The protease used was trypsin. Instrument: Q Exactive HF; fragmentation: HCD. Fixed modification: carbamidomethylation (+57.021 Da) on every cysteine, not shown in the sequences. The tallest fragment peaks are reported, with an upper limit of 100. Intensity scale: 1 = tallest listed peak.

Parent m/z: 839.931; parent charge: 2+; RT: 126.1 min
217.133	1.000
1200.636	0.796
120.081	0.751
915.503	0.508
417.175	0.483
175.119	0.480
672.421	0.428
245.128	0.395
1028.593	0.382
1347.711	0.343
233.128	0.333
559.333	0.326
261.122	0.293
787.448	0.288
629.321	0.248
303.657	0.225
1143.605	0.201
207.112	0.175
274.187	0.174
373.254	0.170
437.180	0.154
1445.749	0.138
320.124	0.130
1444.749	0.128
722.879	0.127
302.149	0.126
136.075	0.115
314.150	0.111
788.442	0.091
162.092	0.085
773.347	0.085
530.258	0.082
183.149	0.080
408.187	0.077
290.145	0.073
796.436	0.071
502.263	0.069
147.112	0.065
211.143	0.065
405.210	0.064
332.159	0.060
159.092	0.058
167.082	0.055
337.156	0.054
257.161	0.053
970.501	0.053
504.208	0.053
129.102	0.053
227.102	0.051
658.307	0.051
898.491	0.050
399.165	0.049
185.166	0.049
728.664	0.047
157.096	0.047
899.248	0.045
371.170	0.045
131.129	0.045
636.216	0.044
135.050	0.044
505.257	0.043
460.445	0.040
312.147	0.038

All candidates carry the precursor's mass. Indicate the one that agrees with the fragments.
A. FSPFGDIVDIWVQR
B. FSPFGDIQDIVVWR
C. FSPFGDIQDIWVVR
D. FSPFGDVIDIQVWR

The answer is FSPFGDIQDIWVVR, option C.

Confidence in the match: high, 99%
Peak identities:
120.081,immonium F
159.092,immonium W
175.119,y1
207.112,a2
217.133,int(PF-CO)
245.128,int(PF)
257.161,y2-NH3
274.187,y2
302.149,int(PFG)
314.150,b3-H2O
320.124,int(FGD)
332.159,b3
373.254,y3
417.175,int(PFGD)
530.258,int(PFGDI)
559.333,y4
672.421,y5
722.879,y12²⁺
787.448,y6
898.491,y7-NH3
915.503,y7
1028.593,y8
1143.605,y9
1200.636,y10
1347.711,y11
1444.749,y12
1445.749,y12 13C